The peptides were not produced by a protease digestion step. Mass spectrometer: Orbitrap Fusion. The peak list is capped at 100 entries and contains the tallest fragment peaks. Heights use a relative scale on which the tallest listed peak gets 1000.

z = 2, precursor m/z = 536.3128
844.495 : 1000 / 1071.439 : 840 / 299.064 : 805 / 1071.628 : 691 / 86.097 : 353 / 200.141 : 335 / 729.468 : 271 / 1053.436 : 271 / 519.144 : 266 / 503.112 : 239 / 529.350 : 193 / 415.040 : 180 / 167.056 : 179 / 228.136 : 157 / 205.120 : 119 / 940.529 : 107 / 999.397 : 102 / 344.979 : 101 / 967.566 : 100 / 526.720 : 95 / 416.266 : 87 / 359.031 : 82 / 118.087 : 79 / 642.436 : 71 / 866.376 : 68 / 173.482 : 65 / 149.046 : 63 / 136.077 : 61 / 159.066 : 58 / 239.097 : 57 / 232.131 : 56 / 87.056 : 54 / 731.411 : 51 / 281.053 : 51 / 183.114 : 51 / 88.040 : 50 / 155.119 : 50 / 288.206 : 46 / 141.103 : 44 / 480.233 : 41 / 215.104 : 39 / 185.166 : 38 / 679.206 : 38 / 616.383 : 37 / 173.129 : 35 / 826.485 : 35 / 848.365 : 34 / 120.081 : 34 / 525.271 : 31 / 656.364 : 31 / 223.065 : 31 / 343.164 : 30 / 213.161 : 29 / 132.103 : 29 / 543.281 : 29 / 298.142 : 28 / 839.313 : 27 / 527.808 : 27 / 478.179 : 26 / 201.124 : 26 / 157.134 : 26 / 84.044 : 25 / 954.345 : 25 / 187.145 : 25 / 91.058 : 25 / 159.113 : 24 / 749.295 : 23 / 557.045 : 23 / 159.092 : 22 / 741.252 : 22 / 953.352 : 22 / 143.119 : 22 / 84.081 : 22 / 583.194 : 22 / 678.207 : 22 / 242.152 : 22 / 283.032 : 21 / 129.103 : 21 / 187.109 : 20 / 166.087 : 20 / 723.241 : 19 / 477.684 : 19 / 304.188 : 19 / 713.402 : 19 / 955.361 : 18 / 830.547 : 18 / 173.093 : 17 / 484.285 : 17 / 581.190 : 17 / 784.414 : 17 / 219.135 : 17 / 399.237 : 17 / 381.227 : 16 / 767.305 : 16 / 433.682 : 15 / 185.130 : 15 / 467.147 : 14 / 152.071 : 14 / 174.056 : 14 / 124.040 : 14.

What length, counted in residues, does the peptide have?
9 residues.

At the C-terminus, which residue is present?
Residue: leucine or isoleucine (L/I).

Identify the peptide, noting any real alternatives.
NIDSIIQRL
Probability: 99%

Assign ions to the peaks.
immonium Q-NH3 84.044
immonium L/I 86.097
a1 87.056
immonium D 88.040
y1 132.103
a2 200.141
b2 228.136
y2 288.206
b3 343.164
y3-NH3 399.237
y3 416.266
b5-H2O 525.271
parent-NH3++ 527.808
y4 529.350
b5 543.281
y5 642.436
b6 656.364
y6 729.468
y7-H2O 826.485
y7 844.495
b8 940.529
parent 1071.628

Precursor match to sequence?
Since the calculated m/z is 536.3115, the error works out to +2.5 ppm.

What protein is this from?
Serine/threonine-protein phosphatase PP1-gamma catalytic subunit (PPP1CC, P36873), residues 8 to 16.